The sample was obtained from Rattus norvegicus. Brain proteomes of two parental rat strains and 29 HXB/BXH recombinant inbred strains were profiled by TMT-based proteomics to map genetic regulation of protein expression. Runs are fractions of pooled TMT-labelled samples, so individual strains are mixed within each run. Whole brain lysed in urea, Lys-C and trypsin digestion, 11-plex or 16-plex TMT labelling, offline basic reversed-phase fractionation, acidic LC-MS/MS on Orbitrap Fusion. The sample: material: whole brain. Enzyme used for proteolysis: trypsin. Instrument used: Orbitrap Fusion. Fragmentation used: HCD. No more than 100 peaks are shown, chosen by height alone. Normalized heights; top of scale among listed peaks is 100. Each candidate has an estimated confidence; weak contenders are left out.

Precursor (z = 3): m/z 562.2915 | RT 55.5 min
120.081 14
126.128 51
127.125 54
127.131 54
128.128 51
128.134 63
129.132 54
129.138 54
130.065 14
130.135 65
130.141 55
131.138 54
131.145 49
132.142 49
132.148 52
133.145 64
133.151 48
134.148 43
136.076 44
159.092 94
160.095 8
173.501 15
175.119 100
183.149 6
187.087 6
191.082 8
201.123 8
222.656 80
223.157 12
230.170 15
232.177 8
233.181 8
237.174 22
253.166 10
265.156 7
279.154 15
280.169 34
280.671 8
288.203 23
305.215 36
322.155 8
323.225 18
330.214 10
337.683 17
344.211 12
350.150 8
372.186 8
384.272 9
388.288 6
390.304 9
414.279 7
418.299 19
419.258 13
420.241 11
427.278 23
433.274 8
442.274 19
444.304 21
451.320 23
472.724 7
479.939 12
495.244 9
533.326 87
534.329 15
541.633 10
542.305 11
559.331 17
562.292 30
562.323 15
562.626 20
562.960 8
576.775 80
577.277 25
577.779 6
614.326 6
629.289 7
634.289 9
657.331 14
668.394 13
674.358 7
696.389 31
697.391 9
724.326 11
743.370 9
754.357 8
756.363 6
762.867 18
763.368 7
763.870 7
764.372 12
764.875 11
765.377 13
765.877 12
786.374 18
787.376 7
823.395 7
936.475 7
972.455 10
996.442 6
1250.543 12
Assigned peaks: reporter at 126.128 | reporter at 127.125 | reporter at 127.131 | reporter at 128.128 | reporter at 128.134 | reporter at 129.132 | reporter at 129.138 | reporter at 130.135 | reporter at 130.141 | reporter at 131.138 | reporter at 131.145 | reporter at 132.142 | reporter at 132.148 | reporter at 133.145 | reporter at 133.151 | reporter at 134.148 | imm(Y) at 136.076 | imm(W) at 159.092 | imm(W) 13C at 160.095 | y(1) at 175.119 | y(3)++ at 222.656 | y(3)++ 13C at 223.157 | y(4)++ at 280.169 | y(4)++ 13C at 280.671 | tag ion at 305.215 | internal-YW-CO at 322.155 | y(5)++ at 337.683 | internal-YW at 350.150 | a(1) at 390.304 | b(1) at 418.299 | y(3)-NH3 at 427.278 | y(3) at 444.304 | y(7)++ at 495.244 | b(2) at 533.326 | b(2) 13C at 534.329 | y(4)-NH3 at 542.305 | y(4) at 559.331 | precursor+++ at 562.292 | precursor+++ 13C at 562.626 | precursor+++ 13C2 at 562.960 | y(8)++ at 576.775 | y(8)++ 13C at 577.277 | y(8)++ 13C2 at 577.779 | y(9)++ at 634.289 | y(5)-NH3 at 657.331 | a(3) at 668.394 | y(5) at 674.358 | b(3) at 696.389 | b(3) 13C at 697.391 | y(6)-NH3 at 786.374 | y(6)-NH3 13C at 787.376 | y(7)-NH3 at 972.455 | y(9)-NH3 at 1250.543
Best candidate: [TMTpro]-LDYWEDDLRR, very strong, 99%
Error: -0.9 ppm | Cleavages seen: 7 of 9 | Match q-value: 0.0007 | Order not fixed by the main ion series: W4-E5, L8-R9